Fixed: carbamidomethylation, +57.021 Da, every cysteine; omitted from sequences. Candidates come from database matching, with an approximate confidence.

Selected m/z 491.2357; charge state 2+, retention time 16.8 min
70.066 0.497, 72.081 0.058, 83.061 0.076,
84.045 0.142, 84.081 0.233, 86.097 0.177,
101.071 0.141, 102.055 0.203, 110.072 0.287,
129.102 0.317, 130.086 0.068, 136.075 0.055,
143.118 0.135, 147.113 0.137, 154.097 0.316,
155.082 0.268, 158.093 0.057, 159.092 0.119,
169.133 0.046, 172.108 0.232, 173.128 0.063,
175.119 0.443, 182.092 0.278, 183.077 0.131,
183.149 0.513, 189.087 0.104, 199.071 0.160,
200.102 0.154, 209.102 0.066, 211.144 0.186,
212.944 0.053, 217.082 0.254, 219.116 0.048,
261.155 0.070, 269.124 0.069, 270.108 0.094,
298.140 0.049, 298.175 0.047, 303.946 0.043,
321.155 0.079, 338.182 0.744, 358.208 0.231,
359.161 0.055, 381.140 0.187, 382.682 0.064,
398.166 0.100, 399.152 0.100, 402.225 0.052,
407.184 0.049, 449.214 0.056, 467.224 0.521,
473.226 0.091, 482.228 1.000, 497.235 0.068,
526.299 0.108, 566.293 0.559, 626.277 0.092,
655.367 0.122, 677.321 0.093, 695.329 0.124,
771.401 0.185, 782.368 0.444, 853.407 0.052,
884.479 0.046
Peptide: QASEVEYR
Match confidence: 0.99
Mods: none
Error: +0.5 ppm
Intensity explained: 57%
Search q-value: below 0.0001
Precursor neutral mass: 980.457 Da
Peaks accounted for: [(72.081, "imm. V"), (84.045, "imm. E-H2O"), (101.071, "a1"), (102.055, "imm. E"), (136.075, "imm. Y"), (158.093, "y1-NH3"), (172.108, "a2"), (175.119, "y1"), (182.092, "b2-H2O"), (183.077, "b2-NH3"), (189.087, "internal SE-CO"), (199.071, "internal SE-H2O"), (200.102, "b2"), (217.082, "internal SE"), (269.124, "b3-H2O"), (270.108, "b3-NH3"), (321.155, "y2-NH3"), (338.182, "y2"), (382.682, "y6-H2O++"), (398.166, "b4-H2O"), (399.152, "b4-NH3"), (449.214, "y3-H2O"), (467.224, "y3"), (482.228, "p-H2O++"), (497.235, "b5-H2O"), (566.293, "y4"), (626.277, "b6-H2O"), (677.321, "y5-H2O"), (695.329, "y5"), (782.368, "y6"), (853.407, "y7")]

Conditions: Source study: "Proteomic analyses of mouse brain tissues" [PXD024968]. The sample originates from Mus musculus. The peptides come from proteins digested with trypsin. Peptides were fragmented with HCD and the spectra were recorded on Q Exactive HF.